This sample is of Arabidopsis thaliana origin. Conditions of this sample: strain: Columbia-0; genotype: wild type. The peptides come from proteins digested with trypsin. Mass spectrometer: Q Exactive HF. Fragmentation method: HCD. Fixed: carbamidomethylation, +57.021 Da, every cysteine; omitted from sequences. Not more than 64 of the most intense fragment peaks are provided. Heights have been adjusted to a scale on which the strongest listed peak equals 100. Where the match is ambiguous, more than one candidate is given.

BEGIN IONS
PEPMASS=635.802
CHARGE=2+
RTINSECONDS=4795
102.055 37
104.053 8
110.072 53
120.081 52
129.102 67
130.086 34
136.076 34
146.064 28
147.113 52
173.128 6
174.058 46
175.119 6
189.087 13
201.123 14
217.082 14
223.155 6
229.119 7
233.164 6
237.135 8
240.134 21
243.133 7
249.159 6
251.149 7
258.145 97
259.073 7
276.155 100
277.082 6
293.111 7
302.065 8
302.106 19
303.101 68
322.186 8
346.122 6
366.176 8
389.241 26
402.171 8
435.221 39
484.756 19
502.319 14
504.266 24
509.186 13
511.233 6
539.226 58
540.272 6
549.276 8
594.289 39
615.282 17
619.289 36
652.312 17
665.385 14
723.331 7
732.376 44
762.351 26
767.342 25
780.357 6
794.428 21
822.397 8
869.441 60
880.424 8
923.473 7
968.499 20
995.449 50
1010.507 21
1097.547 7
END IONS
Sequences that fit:
* [Acetyl]-MEVHIDLDEK, secure
Modifications: acetylation on the N-terminus | Chemical formula: C54H87N13O20S | Explained intensity: 71% | Bonds covered: 9 of 9 | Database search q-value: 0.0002 | Neutral mass: 1269.589 Da | Residues whose order the peaks leave open: none
Interpreted peaks: immonium E at 102.055; immonium M at 104.053; immonium H at 110.072; y1-H2O at 129.102; y1-NH3 at 130.086; a1 at 146.064; y1 at 147.113; b1 at 174.058; internal-EV-CO at 201.123; internal-HI-CO at 223.155; internal-EV at 229.119; internal-VH at 237.135; internal-HI at 251.149; y2-H2O at 258.145; y2 at 276.155; b2 at 303.101; internal-EVH at 366.176; b3 at 402.171; y7²⁺ at 435.221; y8²⁺ at 484.756; y4 at 504.266; a4 at 511.233; b4 at 539.226; y9-H2O²⁺ at 540.272; y9²⁺ at 549.276; y5 at 619.289; b5 at 652.312; y6 at 732.376; b6 at 767.342; y7 at 869.441; b7 at 880.424; y8 at 968.499; b8 at 995.449; y9 at 1097.547